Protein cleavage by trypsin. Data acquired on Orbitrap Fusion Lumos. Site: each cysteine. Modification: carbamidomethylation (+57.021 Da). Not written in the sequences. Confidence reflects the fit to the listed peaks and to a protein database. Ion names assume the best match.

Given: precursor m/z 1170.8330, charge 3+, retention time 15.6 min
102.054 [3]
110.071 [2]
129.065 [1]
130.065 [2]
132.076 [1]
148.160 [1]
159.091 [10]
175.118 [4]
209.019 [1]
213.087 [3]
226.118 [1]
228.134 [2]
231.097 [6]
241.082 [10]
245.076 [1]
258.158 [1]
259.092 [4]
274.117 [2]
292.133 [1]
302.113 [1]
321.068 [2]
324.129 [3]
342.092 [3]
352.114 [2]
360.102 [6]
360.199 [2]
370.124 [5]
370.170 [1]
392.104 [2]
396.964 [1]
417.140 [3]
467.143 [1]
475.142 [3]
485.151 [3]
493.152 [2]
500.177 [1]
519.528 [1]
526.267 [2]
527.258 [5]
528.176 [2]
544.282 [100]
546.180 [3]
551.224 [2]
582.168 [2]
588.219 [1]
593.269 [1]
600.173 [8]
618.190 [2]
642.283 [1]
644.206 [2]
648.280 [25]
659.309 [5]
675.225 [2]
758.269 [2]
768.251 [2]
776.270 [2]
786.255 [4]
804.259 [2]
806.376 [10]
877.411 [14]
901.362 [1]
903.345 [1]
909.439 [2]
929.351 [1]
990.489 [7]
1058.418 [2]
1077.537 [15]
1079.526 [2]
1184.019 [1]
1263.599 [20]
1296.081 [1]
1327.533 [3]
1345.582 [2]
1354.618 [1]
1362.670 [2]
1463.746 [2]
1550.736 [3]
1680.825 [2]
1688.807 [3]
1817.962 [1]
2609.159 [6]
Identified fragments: 544.282 [y5+], 1263.599 [y11+], 1077.537 [y10+], 877.411 [y8+], 159.091 [imm W], 241.082 [b2-H2O+], 806.376 [y7+], 600.173 [b5-H2O+], 990.489 [y9+], 360.102 [internal EDD], 231.097 [a2+], 527.258 [y5-NH3+], 370.124 [b3-H2O+], 659.309 [y6+], 259.092 [b2+], 175.118 [y1+], 786.255 [b6-H2O+], 342.092 [internal EDD-H2O], 102.054 [a1+], 324.129 [internal EGH], 546.180 [internal EDDW], 213.087 [internal DP], 1550.736 [y14+], 417.140 [internal DDW], 485.151 [b4-H2O+], 360.199 [y3+], 618.190 [b5+], 321.068 [internal CC], 804.259 [b6+], 1362.670 [y12+], 493.152 [internal CCAT], 776.270 [a6+], 392.104 [internal CCA], 1345.582 [y24-NH3++], 274.117 [internal WS], 526.267 [y5-H2O+], 110.071 [imm H], 1463.746 [y13+], 903.345 [b7+], 302.113 [internal DW], 370.170 [internal PSGQ], 642.283 [y6-NH3+], 1296.081 [y23-NH3++], 245.076 [internal ED]
Interpretation: EEEDDWVCCATLEGHESTVWSLAFDPSGQR
Confidence in the match: high, 99%
Modified residues: only the fixed ones
Error: -0.1 ppm
Backbone bonds with an ion: 16 of 29
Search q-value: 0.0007
Residues whose order the peaks leave open: E3-D5, C8-E16, P26-S27, G28-Q29